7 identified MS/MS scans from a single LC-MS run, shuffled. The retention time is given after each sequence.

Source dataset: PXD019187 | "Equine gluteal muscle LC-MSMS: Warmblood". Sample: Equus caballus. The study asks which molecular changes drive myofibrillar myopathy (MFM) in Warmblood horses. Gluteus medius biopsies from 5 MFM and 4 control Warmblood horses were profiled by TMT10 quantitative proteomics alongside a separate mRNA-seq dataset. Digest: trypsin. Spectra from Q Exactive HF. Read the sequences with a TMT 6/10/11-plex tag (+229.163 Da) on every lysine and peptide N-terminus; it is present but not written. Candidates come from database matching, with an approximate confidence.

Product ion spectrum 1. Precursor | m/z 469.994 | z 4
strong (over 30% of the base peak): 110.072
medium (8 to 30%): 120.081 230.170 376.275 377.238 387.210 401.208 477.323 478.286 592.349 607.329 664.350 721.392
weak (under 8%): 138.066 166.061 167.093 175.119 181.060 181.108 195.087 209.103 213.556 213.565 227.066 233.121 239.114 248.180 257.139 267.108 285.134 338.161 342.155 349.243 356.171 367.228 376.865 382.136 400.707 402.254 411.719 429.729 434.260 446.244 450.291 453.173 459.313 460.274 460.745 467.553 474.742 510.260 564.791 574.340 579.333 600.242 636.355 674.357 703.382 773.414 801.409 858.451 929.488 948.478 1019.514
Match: FTEGHFAHEDTK, probability 99%
Peak identities:
mz,ion
110.07,imm(H)
120.08,imm(F)
167.09,GH-CO internal
181.11,AH-CO internal
195.09,GH internal
209.10,AH internal
230.17,tag ion
239.11,HE-CO internal
257.14,HF-CO internal
267.11,HE internal
285.13,HF internal
342.16,GHF internal
349.24,a1
356.17,HFA internal
376.28,y1
377.24,b1
382.14,HED internal
401.21,b5²⁺
429.73,y5²⁺
450.29,a2
453.17,AHED internal
459.31,y2-H2O
460.27,b2-H2O
467.55,b10³⁺
474.74,b6²⁺
477.32,y2
478.29,b2
510.26,b7²⁺
574.34,y3-H2O
579.33,a3
592.35,y3
607.33,b3
636.36,a4
664.35,b4
703.38,y4-H2O
721.39,y4
773.41,a5
801.41,b5
858.45,y5
929.49,y6
948.48,b6
1019.51,b7
Recorded at 39.8 min

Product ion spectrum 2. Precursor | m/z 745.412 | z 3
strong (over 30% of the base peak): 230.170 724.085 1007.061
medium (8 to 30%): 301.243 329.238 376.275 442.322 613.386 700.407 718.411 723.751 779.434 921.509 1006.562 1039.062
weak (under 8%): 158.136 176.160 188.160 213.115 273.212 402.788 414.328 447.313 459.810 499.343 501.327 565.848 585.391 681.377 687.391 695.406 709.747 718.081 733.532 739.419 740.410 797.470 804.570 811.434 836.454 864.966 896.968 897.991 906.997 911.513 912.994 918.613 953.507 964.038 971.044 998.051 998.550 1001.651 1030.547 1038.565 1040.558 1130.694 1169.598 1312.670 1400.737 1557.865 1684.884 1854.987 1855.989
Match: VLGNPSNEEM(+15.99)NAKK, probability 99%
Peak identities:
mz,ion
230.17,tag ion
301.24,a1
329.24,b1
376.28,y1
402.79,y3²⁺
414.33,a2
442.32,b2
459.81,y4²⁺
499.34,b3
585.39,a4
613.39,b4
724.09,parent-CH4SO³⁺
733.53,y2
739.42,parent-H2O³⁺
779.43,y10-CH4SO²⁺
797.47,b6
804.57,y3
811.43,y10²⁺
864.97,y12-CH4SO²⁺
896.97,y12²⁺
911.51,b7
918.61,y4
921.51,y13-CH4SO²⁺
953.51,y13²⁺
1001.65,y5-CH4SO
1040.56,b8
1130.69,y6-CH4SO
1169.60,b9
1557.87,y10-CH4SO
Recorded at 44.0 min

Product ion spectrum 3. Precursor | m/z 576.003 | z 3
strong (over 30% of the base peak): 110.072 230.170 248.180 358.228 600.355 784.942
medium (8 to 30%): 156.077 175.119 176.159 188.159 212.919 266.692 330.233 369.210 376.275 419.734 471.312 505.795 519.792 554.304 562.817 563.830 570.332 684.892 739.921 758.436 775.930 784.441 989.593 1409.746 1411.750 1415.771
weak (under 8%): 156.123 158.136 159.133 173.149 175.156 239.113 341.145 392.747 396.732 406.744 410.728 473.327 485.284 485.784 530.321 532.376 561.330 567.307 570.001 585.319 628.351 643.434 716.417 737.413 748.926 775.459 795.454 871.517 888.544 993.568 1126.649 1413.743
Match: QIEHTLNEKR, probability 99%
Peak identities:
mz,ion
110.07,imm(H)
175.12,y1
230.17,tag ion
266.69,y2²⁺
330.23,a1
358.23,b1
369.21,b4²⁺
410.73,b5-H2O²⁺
419.73,b5²⁺
471.31,b2
532.38,y2
563.83,y7²⁺
570.00,parent-H2O³⁺
570.33,parent-NH3³⁺
600.36,b3
628.35,y8²⁺
684.89,y9²⁺
737.41,b4
758.44,y4-NH3
775.46,y4
871.52,y5-NH3
888.54,y5
989.59,y6
1126.65,y7
Recorded at 32.4 min

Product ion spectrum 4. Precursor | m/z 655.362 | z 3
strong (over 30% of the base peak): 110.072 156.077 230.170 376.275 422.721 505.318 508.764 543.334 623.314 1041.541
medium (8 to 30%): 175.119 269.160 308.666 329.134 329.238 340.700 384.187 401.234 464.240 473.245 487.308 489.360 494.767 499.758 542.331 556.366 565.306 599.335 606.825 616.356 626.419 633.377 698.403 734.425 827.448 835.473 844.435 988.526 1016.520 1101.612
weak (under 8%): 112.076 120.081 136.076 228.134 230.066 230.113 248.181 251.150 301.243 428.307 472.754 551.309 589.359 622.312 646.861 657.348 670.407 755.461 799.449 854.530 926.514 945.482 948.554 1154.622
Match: RDDLDTAITTQEK, probability 99%
Peak identities:
mz,ion
230.17,tag ion
251.15,b2²⁺
308.67,b3²⁺
376.28,y1
422.72,b5²⁺
464.24,b6-H2O²⁺
473.25,b6²⁺
487.31,y2-H2O
499.76,b7-H2O²⁺
505.32,y2
508.76,b7²⁺
565.31,b8²⁺
606.83,b9-H2O²⁺
633.38,y3
657.35,b10-H2O²⁺
734.43,y4
835.47,y5
844.44,b5
945.48,b6
948.55,y6
988.53,a7
1016.52,b7
Recorded at 49.8 min

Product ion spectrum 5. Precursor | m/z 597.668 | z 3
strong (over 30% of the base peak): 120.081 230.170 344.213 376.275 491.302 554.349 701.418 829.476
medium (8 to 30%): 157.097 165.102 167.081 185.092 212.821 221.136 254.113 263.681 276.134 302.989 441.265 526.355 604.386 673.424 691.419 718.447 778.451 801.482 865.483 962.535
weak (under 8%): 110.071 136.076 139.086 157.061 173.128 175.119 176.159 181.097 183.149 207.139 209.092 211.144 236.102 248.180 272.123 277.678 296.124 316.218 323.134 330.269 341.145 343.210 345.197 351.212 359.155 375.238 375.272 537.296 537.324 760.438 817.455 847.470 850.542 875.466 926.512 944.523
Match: NPLFQPSSSLDK, probability 99%
Peak identities:
mz,ion
120.08,imm(F)
157.10,PS-CO internal
167.08,PS-H2O internal
183.15,PL-CO internal
185.09,PS internal
211.14,PL internal
230.17,tag ion
254.11,PSS-H2O internal
272.12,PSS internal
276.13,FQ internal
316.22,a1
344.21,b1
359.16,PSSS internal
376.28,y1
441.27,b2
491.30,y2
526.36,a3
537.32,b3-NH3
554.35,b3
604.39,y3
673.42,a4
691.42,y4
701.42,b4
760.44,y5-H2O
778.45,y5
801.48,a5
829.48,b5
847.47,y6-H2O
865.48,y6
944.52,y7-H2O
962.54,y7
Recorded at 65.5 min

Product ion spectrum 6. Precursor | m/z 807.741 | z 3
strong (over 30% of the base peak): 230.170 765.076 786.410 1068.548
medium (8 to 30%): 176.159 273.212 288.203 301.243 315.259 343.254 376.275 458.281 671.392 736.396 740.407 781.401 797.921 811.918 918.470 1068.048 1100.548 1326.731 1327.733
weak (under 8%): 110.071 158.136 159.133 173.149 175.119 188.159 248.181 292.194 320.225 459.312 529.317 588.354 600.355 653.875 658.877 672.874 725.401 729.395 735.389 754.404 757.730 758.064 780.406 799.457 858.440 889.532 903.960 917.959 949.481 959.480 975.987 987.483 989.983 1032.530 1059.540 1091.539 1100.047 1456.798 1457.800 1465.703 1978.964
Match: IDAAEEEKYDM(+15.99)EM(+15.99)K, probability 99%
Peak identities:
mz,ion
230.17,tag ion
315.26,a1
343.25,b1
376.28,y1
458.28,b2
459.31,y2-CH4SO
529.32,b3
588.35,y3-CH4SO
600.36,b4
672.87,b8²⁺
729.40,b5
735.39,y4-CH4SO
754.40,b9²⁺
786.41,parent-CH4SO³⁺
811.92,b10²⁺
858.44,b6
959.48,a7
987.48,b7
1326.73,b8-H2O
1327.73,b8-H2O isotope
Recorded at 53.5 min

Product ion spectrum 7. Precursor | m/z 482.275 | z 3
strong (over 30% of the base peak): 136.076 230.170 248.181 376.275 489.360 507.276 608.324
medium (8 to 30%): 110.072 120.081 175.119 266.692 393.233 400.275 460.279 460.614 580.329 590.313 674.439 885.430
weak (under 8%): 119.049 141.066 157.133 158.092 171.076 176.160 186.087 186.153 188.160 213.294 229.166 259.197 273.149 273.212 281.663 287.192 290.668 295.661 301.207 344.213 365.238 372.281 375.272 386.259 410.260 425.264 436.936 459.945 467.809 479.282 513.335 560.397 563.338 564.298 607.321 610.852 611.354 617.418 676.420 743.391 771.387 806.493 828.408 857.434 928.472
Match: YNTYGGALK, probability 99%
Peak identities:
mz,ion
136.08,imm(Y)
186.09,GGA internal
230.17,tag ion
365.24,a1
376.28,y1
393.23,b1
479.28,a2
489.36,y2
507.28,b2
560.40,y3
580.33,a3
590.31,b3-H2O
608.32,b3
617.42,y4
674.44,y5
743.39,a4
771.39,b4
828.41,b5
857.43,a6
885.43,b6
Recorded at 51.8 min